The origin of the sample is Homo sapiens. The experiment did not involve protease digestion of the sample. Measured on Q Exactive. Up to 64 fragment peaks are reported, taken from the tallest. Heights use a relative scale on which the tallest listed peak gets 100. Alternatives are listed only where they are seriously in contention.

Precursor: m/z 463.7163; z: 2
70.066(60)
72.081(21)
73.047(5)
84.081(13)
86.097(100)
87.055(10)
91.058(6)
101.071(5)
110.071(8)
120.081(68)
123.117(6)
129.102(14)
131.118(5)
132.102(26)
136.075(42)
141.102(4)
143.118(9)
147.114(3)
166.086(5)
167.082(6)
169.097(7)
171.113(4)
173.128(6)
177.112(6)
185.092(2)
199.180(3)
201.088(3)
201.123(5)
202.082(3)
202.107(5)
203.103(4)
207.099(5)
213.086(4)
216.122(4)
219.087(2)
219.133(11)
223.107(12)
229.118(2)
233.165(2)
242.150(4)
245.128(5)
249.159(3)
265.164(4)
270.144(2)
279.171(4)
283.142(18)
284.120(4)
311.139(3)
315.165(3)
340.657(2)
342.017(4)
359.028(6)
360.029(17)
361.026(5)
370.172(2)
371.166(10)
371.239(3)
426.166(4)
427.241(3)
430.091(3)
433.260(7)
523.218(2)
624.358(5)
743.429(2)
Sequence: FYDPANSL [95%]
Formula: C43H59N9O14 | Monoisotopic mass: 925.4181 Da | Error: -0.1 ppm | Backbone bonds with an ion: 5 of 7 | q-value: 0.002 | Taxon: Homo sapiens | Precursor neutral mass: 925.418 Da
Peak identities:
86.10	imm. L/I
120.08	imm. F
70.07	imm. P
136.08	imm. Y
132.10	y1
283.14	a2
219.13	y2
87.06	imm. N
169.10	int(PA)
201.12	y2-H2O
426.17	b3
141.10	int(PA-CO)
213.09	int(DP)
202.08	int(NS)
311.14	b2
315.17	y3-H2O
185.09	int(DP-CO)
370.17	int(PANS)
523.22	b4